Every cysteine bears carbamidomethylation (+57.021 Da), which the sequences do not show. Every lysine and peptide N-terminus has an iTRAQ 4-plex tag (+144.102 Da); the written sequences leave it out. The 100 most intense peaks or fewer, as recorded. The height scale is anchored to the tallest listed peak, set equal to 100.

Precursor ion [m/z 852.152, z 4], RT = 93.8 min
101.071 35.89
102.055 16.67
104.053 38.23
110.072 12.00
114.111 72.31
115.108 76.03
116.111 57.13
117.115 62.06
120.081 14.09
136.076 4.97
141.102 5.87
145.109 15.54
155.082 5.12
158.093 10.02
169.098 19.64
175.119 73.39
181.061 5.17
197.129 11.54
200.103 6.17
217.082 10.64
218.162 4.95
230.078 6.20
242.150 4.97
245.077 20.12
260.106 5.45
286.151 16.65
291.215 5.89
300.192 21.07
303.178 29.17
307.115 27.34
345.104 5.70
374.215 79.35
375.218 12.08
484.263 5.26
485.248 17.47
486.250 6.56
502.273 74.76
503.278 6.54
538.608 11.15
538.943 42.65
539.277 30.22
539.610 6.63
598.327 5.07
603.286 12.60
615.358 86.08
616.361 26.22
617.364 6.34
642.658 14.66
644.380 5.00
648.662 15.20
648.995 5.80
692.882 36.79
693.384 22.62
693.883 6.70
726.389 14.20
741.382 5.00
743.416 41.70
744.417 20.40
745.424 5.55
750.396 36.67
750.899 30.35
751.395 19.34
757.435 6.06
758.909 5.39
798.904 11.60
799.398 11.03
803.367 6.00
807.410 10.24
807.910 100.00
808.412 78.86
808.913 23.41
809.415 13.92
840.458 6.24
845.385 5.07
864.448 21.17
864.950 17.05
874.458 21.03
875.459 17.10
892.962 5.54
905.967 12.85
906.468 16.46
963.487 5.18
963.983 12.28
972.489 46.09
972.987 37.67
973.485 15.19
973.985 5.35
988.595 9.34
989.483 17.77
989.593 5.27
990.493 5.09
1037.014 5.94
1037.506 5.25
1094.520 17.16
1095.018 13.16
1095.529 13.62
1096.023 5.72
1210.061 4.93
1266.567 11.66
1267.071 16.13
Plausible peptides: {"TQWKRPSPDDDLTDEDNDDMQLQAQR": "99%"}
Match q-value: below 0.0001; Species: Mus musculus
Fragment ions: 101.071 is Q immonium, 102.055 is E immonium, 104.053 is M immonium, 114.111 is reporter, 115.108 is reporter, 116.111 is reporter, 117.115 is reporter, 145.109 is intact tag, 158.093 is y1-NH3, 175.119 is y1, 200.103 is int QA, 217.082 is int TD, 218.162 is a1, 230.078 is int DN, 242.150 is int QL, 245.077 is int DE, 260.106 is int MQ, 286.151 is y2-NH3, 303.178 is y2, 345.104 is int DND, 374.215 is b2, 375.218 is b2 M+1, 484.263 is y4-H2O, 485.248 is y4-NH3, 486.250 is y4-NH3 M+1, 502.273 is y4, 503.278 is y4 M+1, 538.943 is b11+++, 539.277 is b11+++ M+1, 539.610 is b11+++ M+2, 598.327 is y5-NH3, 615.358 is y5, 616.361 is y5 M+1, 617.364 is y5 M+2, 648.662 is b14+++, 648.995 is b14+++ M+1, 692.882 is b9++, 693.384 is b9++ M+1, 693.883 is b9++ M+2, 726.389 is y6-NH3, 743.416 is y6, 744.417 is y6 M+1, 745.424 is y6 M+2, 750.396 is b10++, 750.899 is b10++ M+1, 751.395 is b10++ M+2, 798.904 is b11-H2O++, 807.910 is b11++, 808.412 is b11++ M+1, 808.913 is b11++ M+2, 809.415 is b11++ M+3, 864.448 is b12++, 864.950 is b12++ M+1, 874.458 is y7, 875.459 is y7 M+1, 905.967 is b13-H2O++, 906.468 is b13-NH3++, 963.487 is b14-H2O++, 963.983 is b14-NH3++, 972.489 is b14++, 972.987 is b14++ M+1, 973.485 is b14++ M+2, 973.985 is b14++ M+3, 988.595 is b5, 989.483 is y8, 989.593 is b5 M+1, 990.493 is y8 M+1, 1037.014 is b15++, 1094.520 is b16++, 1095.018 is b16++ M+1, 1095.529 is b16++ M+2, 1096.023 is b16++ M+3, 1266.567 is b19++, 1267.071 is b19++ M+1

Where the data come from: The biological material was derived from Mus musculus. Cleaved with trypsin. The mass spectrometer was Q Exactive.